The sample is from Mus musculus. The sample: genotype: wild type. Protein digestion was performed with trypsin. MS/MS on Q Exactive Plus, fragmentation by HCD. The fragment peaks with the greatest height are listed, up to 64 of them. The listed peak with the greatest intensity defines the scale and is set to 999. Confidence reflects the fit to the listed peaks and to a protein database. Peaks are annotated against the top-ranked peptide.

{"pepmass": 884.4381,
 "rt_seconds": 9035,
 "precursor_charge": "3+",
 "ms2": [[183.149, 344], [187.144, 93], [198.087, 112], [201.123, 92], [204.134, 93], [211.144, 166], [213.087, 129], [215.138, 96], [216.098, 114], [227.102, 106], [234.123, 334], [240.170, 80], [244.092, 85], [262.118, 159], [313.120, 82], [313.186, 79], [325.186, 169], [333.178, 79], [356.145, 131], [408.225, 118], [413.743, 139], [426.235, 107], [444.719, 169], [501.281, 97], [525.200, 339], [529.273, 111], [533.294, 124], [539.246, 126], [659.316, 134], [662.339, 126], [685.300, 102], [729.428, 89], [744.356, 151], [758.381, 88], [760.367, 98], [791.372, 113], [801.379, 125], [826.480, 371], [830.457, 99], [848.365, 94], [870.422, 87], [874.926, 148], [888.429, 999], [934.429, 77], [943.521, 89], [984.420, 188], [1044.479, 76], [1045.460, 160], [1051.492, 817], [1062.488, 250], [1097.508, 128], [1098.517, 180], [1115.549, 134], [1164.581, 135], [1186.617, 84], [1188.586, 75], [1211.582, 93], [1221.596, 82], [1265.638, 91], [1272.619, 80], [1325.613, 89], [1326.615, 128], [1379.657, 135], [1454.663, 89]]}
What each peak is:
internal-PI-CO 183.149
internal-TI-CO 187.144
internal-NT-H2O 198.087
internal-SL 201.123
y2 204.134
internal-PI 211.144
internal-TI 215.138
internal-NT 216.098
internal-PE 227.102
a2 234.123
b2 262.118
internal-PIN 325.186
y3 333.178
internal-PEE 356.145
internal-PINT 426.235
y8^2 444.719
a5 501.281
b5 529.273
y5 533.294
y6 662.339
internal-PEESLE 685.300
internal-PIFEEQ 744.356
y7 791.372
y8-H2O 870.422
y8 888.429
b8 934.429
b9-H2O 1044.479
b9-NH3 1045.460
y9 1051.492
b9 1062.488
y10 1164.581
y11 1265.638
b11 1272.619
y12 1379.657
Best hit: (cam)-GFGPIFEEQPINTIYPEESLEGK (tentative, 50%)